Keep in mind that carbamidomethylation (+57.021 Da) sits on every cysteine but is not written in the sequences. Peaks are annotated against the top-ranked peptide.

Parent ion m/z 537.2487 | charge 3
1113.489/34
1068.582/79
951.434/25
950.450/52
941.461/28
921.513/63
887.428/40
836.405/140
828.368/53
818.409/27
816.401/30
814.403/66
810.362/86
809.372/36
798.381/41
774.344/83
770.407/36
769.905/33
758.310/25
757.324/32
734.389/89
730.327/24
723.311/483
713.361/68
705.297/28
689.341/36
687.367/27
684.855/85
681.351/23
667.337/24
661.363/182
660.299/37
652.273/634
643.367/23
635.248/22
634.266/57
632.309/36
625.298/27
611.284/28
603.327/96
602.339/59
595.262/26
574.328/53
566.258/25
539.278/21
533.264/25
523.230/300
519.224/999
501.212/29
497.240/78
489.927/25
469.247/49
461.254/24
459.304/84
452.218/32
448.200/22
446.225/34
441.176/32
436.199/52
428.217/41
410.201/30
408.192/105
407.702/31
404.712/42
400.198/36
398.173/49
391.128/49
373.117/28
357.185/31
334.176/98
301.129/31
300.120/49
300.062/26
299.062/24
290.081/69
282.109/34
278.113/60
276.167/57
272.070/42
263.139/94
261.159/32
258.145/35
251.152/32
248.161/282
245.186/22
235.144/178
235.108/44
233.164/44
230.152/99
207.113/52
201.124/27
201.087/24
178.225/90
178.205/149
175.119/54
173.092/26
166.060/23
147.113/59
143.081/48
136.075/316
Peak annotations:
y(1)+ 175.119
y(2)+ 276.167
y(3)+ 436.199
y(4)+ 523.230
y(5)+ 652.273
y(6)+ 723.311
y(7)+ 836.405
y(8)+ 950.450
y(9)+ 1113.489
b(2)+ 263.139
b(3)+ 334.176
b(4)+ 497.240
b(5)+ 660.299
b(6)+ 774.344
b(7)+ 887.428
y(5)-H2O+ 634.266
y(5)-NH3+ 635.248
y(6)-H2O+ 705.297
b(6)-NH3+ 757.324
a(2)+ 235.144
a(4)+ 469.247
a(5)+ 632.309
int. YAY 398.173
int. NLAE 428.217
int. YYN 441.176
immonium Y 136.075
Proposed sequence: VYAYYNLAESCTR (confidence 99%)
Elemental formula: C71H104N18O23S; Monoisotopic mass: 1608.7242 Da; Error: +0.0 ppm; Intensity explained: 40%; Precursor neutral mass: 1608.724 Da; Stretches of unproven order: V1-Y2
Likely co-fragmented peptide: AAVYHFFISDGVRK/3 at m/z 537.29, with b(2)+ 143.081, y(1)+ 147.113, y(4)+ 459.304, y(5)+ 574.328, y(6)+ 661.363, b(6)+ 689.341, y(8)+ 921.513, y(9)+ 1068.582

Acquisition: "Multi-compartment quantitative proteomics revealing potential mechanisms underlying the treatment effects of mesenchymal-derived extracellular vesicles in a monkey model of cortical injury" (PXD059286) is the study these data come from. The analysed material came from Macaca mulatta. Sample details: material: depleted plasma; health: cortical injury of primary motor cortex; time: 14 days after injury (before second infusion). Digestion: trypsin. Which instrument and fragmentation? Orbitrap Fusion Lumos and HCD.